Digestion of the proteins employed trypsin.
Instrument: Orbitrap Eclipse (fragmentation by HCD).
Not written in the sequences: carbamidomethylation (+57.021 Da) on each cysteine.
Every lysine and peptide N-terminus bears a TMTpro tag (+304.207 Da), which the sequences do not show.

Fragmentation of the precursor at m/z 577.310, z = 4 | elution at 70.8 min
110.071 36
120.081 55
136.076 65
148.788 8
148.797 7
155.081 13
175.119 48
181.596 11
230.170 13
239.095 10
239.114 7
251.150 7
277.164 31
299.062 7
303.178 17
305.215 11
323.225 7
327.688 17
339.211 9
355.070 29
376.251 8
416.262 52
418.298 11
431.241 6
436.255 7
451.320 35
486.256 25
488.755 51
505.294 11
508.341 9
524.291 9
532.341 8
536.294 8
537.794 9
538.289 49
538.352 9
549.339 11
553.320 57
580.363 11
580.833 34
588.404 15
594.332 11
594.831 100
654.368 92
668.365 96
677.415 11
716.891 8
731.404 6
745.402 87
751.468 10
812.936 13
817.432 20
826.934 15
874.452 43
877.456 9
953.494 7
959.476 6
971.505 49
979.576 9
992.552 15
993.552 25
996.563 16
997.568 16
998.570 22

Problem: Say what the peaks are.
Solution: Imm-H = 110.071, Imm-F = 120.081, Imm-Y = 136.076, int PG = 155.081, y1 = 175.119, int TH = 239.114, int HL = 251.150, y4^2 = 277.164, y2 = 303.178, intact tag = 305.215, y5^2 = 327.688, b1 = 376.251, y3 = 416.262, b5^2 = 431.241, y8^2 = 486.256, b6^2 = 488.755, b2 = 505.294, y4-NH3 = 536.294, b7^2 = 538.289, y4 = 553.320, b8^2 = 594.831, y5 = 654.368, b9^2 = 668.365, b10^2 = 716.891, b11^2 = 745.402, y6 = 817.432, b12^2 = 826.934, y7 = 874.452, b13^2 = 877.456, y8-H2O = 953.494, b6-NH3 = 959.476, y8 = 971.505

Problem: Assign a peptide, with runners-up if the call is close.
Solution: AEAERDVLFPGYTHLQR
Certainty: high, 99%

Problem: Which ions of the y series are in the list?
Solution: y1, y2, y3, y4, y5, y6, y7 and y8.

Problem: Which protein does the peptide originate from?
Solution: Argininosuccinate lyase (Asl, Q91YI0), residues 147 to 163.

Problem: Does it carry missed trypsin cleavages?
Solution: 1; cleavage was missed after R5.